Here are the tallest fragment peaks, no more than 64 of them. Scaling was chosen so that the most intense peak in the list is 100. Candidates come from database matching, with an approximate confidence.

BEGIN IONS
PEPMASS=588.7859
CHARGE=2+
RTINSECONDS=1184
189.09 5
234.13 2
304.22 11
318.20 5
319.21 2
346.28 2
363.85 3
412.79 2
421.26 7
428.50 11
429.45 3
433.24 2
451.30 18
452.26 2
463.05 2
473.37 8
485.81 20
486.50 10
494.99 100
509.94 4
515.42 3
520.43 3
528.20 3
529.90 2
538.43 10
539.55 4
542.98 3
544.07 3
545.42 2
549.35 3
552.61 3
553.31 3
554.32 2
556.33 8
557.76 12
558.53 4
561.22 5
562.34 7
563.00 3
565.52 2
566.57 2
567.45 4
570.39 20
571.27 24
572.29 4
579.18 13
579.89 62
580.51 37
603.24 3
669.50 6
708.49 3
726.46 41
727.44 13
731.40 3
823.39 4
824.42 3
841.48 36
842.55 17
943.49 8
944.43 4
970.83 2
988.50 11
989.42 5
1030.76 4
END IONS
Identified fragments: y2 +SK at 234.13; y5 +QGH at 556.33; y6 +L at 669.50; y7 +G at 726.46; y7(2+) at 363.85; y8 +N[Deamidated] at 841.48; y8(2+) at 421.26; y9 +F at 988.50; y9(2+) at 494.99; b2 +TS at 189.09; b4 +FN[Deamidated] at 451.30; b9 at 943.49; y7-18 at 708.49; y8-18 at 823.39; y9-18(2+) at 485.81; b3-18 at 318.20; b4-18 at 433.24; b6-18 at 603.24; b7-18 at 731.40; y10(2+) or y5-18 at 538.43; precursor-18(2+) at 579.89; b4 iso1 at 452.26; y7 iso1 at 727.44; y8 iso1 at 842.55; b9 iso1 at 944.43; y9 iso1 at 989.42
Call: TSFN[Deamidated]GLQGHSK, probability 99%
Chemical formula: C50H77N15O18; Monoisotopic mass: 1175.5571 Da; Precursor error: +0.1 ppm; Bond coverage: 6 of 10; Measured neutral mass: 1175.557 Da

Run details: The material is from Magallana gigas. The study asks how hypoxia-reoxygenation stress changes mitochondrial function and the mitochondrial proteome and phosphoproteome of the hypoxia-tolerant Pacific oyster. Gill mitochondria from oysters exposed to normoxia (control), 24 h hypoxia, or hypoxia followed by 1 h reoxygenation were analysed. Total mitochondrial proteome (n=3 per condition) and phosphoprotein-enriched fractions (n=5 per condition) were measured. Sample conditions: material: gill mitochondria. Protease: trypsin. Acquired with CID fragmentation. Expect fragment mass errors of up to 0.5 m/z.